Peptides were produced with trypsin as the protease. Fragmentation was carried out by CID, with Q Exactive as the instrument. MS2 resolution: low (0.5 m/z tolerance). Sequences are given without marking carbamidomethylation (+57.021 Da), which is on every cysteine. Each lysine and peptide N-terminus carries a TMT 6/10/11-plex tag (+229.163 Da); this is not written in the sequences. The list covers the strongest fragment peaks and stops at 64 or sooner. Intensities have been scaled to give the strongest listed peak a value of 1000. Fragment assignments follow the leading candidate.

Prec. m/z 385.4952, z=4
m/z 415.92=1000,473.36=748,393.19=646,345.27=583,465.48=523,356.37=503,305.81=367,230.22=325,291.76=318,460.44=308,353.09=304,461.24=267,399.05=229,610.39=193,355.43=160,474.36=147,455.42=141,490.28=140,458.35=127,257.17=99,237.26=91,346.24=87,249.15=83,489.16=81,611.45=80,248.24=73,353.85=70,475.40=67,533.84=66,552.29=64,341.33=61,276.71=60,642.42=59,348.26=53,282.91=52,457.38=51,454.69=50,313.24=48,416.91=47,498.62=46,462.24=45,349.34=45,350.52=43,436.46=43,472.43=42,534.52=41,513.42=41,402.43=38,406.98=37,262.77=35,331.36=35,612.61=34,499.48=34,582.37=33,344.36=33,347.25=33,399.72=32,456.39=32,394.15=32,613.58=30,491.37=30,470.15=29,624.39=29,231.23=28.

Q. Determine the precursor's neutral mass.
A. Evaluating 4 × (m/z − 1.00728) gives 1537.952 Da.

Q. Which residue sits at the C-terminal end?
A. K, lysine.

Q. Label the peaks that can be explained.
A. 415.92 y3 2+ +KPK, 465.48 y4 2+ +V, 399.05 y6 3+ +QH, 345.27 b1 +D, 610.39 b3 +QH, 305.81 b3 2+, 355.43 b4 2+ +V, 237.26 y2 2+ or b2 2+, 356.37 y5 3+ or b5 3+, 455.42 y2-H2O or b2-H2O, 473.36 y2 or b2, 611.45 b3 iso1

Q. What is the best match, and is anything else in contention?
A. DQHVKPK [secure, 99%]

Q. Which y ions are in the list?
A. y3, y4 and y6.